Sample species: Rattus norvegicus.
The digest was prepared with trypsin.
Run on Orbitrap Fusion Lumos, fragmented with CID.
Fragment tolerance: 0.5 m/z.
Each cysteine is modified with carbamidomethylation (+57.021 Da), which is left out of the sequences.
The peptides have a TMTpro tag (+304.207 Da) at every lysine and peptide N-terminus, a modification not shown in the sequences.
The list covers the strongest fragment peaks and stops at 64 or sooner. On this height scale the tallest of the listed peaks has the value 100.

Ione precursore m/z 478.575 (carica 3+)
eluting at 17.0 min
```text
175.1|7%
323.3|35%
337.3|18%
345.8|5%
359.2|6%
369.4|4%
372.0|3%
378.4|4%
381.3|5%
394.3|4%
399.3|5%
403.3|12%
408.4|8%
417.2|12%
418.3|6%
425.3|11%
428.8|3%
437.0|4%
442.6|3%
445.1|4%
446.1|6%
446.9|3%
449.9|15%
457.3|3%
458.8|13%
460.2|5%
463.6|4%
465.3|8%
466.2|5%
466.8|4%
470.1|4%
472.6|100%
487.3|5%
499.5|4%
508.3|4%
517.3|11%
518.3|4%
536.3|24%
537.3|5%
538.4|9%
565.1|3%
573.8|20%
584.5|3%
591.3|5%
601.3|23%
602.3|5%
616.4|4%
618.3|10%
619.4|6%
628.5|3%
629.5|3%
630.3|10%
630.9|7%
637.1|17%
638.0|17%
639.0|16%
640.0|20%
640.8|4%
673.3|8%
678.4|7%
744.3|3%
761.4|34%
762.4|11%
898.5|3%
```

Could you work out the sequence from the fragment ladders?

Charge 3+ and m/z 478.575 put the neutral mass of the precursor at 1432.703 Da.

We read the y series from the C-terminus, starting from water plus a proton (19.018):
y1 175.1: +156.1 = R
y3 359.2: +184.1 = a gap, perhaps A + L/I, or P + S
y4 487.3: +128.1 = Q
y5 601.3: +114.0 = N
y6 761.4: +160.1 = C(+57.02)
y7 898.5: +137.1 = H
MH+ exceeds the last y ion by 535.2, corresponding to a gap, perhaps A + C(+57.02), after taking off the terminal +304.21

With a proton (1.007) as the starting point, the b ladder from the N-terminus reads:
b1 465.3: +464.3 = C(+57.02) with the terminal +304.21
b2 536.3: +71.0 = A
b3 673.3: +137.0 = H

Partial sequence: CAHCNQ<184.1>R.

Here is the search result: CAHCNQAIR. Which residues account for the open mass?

AI accounts for the 184.1 gap (calc. 184.121).
Calculated mass 1432.699 Da; observed 1432.703 Da.

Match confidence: confident, 99%
Annotation: 175.1 y1, 359.2 y3, 487.3 y4, 601.3 y5, 761.4 y6, 381.3 y6++, 898.5 y7, 449.9 y7++, 465.3 b1, 536.3 b2, 673.3 b3, 337.3 b3++, 417.2 b4++, 538.4 b6++, 573.8 b7++, 630.3 b8++, 408.4 b4-H2O++, 508.3 a2, 472.6 precursor-H2O+++, 537.3 b2 M+1, 602.3 y5 M+1, 762.4 y6 M+1